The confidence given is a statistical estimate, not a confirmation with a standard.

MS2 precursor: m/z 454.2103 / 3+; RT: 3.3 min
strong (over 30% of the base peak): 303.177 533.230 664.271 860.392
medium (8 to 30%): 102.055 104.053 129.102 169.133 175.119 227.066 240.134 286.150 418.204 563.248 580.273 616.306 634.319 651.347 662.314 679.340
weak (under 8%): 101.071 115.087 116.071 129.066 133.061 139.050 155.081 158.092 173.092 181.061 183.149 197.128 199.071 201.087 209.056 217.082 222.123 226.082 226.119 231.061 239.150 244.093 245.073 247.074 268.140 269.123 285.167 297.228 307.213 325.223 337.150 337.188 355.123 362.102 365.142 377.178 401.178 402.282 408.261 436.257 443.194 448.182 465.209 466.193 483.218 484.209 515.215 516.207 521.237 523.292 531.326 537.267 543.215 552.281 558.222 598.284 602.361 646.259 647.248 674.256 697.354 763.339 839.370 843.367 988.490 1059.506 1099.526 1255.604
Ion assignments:
175.12 → y(1)
303.18 → y(2)
418.20 → y(3)
533.23 → y(4)
664.27 → y(5)
763.34 → y(6)
860.39 → y(7)
988.49 → y(8)
245.07 → b(2)
598.28 → b(5)
697.35 → b(6)
158.09 → y(1)-NH3
285.17 → y(2)-H2O
286.15 → y(2)-NH3
401.18 → y(3)-NH3
515.22 → y(4)-H2O
516.21 → y(4)-NH3
646.26 → y(5)-H2O
647.25 → y(5)-NH3
843.37 → y(7)-NH3
1099.53 → y(9)-NH3
227.07 → b(2)-H2O
355.12 → b(3)-H2O
483.22 → b(4)-H2O
580.27 → b(5)-H2O
679.34 → b(6)-H2O
102.06 → a(1)
217.08 → a(2)
169.13 → internal PV-CO
197.13 → internal PV
231.06 → internal DD
244.09 → internal DQ
247.07 → internal MD
325.22 → internal KPV
362.10 → internal MDD
443.19 → internal PVMD
558.22 → internal PVMDD
101.07 → imm Q
104.05 → imm M
Best candidate: EDQKPVMDDQR, 99%
PTMs: none | Intensity explained: 66% | Bonds covered: 9 of 10 | Measured neutral mass: 1359.609 Da

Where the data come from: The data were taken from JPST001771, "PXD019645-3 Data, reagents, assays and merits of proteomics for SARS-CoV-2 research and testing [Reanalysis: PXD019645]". Conditions of this sample: material: cells. Digestion of the proteins employed trypsin. Recorded on Orbitrap Fusion Lumos.